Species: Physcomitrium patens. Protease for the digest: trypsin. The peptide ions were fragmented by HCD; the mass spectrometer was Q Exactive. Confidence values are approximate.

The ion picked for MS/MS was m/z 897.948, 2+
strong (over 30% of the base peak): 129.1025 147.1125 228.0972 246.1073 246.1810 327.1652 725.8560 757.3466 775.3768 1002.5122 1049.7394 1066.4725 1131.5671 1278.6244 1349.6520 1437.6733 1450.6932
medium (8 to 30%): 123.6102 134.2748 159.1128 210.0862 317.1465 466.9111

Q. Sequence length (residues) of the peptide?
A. A total of 17 residues.

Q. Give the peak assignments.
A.
- 129.1025: y1-H2O
- 147.1125: y1
- 228.0972: b3-H2O
- 246.1073: b3
- 246.1810: y2
- 327.1652: b4-H2O
- 725.8560: y13^2+
- 775.3768: b8-H2O
- 1002.5122: y9
- 1131.5671: y10
- 1278.6244: y11
- 1349.6520: y12
- 1450.6932: y13

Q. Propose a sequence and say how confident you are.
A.
  GTSVTAFEKDDQGNVVK (99%)

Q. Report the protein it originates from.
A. monodehydroascorbate reductase (NADH) (Mdhar3, Q2I826), residues 225 to 241.

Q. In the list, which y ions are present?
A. y1, y2, y9, y10, y11, y12 and y13.

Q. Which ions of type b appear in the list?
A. b3.